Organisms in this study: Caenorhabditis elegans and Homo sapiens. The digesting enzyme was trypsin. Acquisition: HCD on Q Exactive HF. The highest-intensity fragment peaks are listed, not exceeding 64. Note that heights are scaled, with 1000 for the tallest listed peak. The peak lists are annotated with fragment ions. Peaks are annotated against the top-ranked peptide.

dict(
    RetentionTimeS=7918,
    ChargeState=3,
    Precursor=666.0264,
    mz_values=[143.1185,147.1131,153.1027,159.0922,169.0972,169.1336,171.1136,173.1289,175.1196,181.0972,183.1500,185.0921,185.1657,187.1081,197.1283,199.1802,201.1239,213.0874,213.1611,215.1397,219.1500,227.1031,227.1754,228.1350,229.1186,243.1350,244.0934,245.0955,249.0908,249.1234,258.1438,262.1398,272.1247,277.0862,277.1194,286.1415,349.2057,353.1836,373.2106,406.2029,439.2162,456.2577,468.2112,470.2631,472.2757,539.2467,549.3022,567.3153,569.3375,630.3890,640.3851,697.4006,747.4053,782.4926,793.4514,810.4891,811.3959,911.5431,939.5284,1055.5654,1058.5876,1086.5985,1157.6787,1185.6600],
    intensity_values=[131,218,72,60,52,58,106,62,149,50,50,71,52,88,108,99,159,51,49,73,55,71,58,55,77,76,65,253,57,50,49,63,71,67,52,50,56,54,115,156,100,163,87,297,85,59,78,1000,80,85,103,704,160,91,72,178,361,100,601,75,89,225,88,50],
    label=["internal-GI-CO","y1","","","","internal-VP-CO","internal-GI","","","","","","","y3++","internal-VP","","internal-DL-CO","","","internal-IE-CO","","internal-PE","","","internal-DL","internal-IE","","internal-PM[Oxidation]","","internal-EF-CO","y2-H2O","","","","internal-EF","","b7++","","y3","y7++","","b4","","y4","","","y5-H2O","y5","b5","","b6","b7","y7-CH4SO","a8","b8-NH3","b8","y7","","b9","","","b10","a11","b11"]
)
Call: RIADLAGIEFVPM[Oxidation]PPPEK
Confidence in the match: secure
Formula: C91H146N22O26S
Calculated mass: 1995.0499 Da
Mass error: +3.7 ppm
Intensity explained: 75%
Bonds covered: 12 of 17
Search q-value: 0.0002
Source protein: Major facilitator superfamily (MFS) profile domain-containing protein (C46C2.2, Q18655)
Location: 263-280
Observed mass: 1995.057 Da
Residues whose order the peaks leave open: R1-D4, P12-M13, P16-E17